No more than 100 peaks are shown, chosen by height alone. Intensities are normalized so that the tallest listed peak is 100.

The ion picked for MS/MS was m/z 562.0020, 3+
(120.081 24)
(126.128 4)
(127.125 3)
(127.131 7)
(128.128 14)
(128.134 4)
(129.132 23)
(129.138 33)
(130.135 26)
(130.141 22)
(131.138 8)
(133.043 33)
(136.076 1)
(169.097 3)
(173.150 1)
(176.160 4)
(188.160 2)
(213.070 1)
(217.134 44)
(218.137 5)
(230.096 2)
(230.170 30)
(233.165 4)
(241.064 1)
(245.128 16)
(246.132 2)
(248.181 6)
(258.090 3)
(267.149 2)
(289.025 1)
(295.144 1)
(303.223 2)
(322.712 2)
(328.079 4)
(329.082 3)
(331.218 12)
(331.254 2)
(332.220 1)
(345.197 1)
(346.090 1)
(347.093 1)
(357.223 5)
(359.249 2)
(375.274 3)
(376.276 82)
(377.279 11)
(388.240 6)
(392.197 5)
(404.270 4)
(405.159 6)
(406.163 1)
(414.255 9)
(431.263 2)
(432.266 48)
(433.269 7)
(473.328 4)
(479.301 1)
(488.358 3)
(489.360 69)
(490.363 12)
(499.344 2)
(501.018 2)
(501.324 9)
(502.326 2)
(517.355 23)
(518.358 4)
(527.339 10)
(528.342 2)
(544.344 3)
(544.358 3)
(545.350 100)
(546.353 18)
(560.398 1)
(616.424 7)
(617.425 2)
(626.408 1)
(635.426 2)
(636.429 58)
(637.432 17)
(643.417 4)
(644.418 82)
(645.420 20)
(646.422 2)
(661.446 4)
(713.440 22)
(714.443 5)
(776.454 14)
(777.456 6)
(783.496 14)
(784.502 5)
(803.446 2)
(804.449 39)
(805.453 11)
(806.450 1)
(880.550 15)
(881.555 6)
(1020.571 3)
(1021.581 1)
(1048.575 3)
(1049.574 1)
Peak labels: y1 at 376.276 | y2 at 489.360 | y3 at 636.429 | y4 at 783.496 | y5 at 880.550 | b1 at 331.218 | b2 at 432.266 | b3 at 545.350 | b4 at 644.418 | b5 at 804.449 | b7 at 1048.575 | y1-17 at 359.249 | b2-18 at 414.255 | b3-18 at 527.339 | b4-18 at 626.408 | a1 at 303.223 | a2 at 404.270 | a3 at 517.355 | a4 at 616.424 | a5 at 776.454 | a7 at 1020.571 | internal PF-28 at 217.134 | internal C(+57.02)P-28 at 230.096 | internal PF at 245.128 | internal C(+57.02)P at 258.090 | internal FF-28 at 267.149 | internal FF at 295.144 | internal PFF at 392.197 | internal C(+57.02)PF at 405.159 | imm(F) at 120.081 | imm(C(cam)) at 133.043 | tag ion at 230.170 | reporter ion at 126.128 | reporter ion at 127.125 | reporter ion at 127.131 | reporter ion at 128.128 | reporter ion at 128.134 | reporter ion at 129.132 | reporter ion at 129.138 | reporter ion at 130.135 | reporter ion at 130.141 | reporter ion at 131.138 | internal PF-28 isotope at 218.137 | internal PF isotope at 246.132 | b1 isotope at 332.220 | y1 isotope at 377.279 | internal C(+57.02)PF isotope at 406.163 | b2 isotope at 433.269 | y2 isotope at 490.363 | a3 isotope at 518.358 | b3-18 isotope at 528.342 | b3 isotope at 546.353 | a4 isotope at 617.425 | y3 isotope at 637.432 | b4 isotope at 645.420 | b4 2nd isotope at 646.422 | a5 isotope at 777.456 | y4 isotope at 784.502 | b5 isotope at 805.453 | b5 2nd isotope at 806.450 | y5 isotope at 881.555 | a7 isotope at 1021.581 | b7 isotope at 1049.574
Sequence: (+229.16)-TTIVC(+57.02)PFFIK(+229.16) (almost certain)
Modified residues: a TMT 6/10/11-plex tag on the N-terminus, carbamidomethylation on C5 and a TMT 6/10/11-plex tag on K10
Precursor error: +0.4 ppm
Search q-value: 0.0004
Protein match: Epidermal retinol dehydrogenase 2 (SDR16C5, Q8N3Y7)
Taxon: Homo sapiens
Observed mass: 1682.984 Da
Residues the ladder does not order: none

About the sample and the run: The sample was prepared from Homo sapiens. Enzyme used for proteolysis: trypsin. The peptide ions were fragmented by HCD; the mass spectrometer was Q Exactive.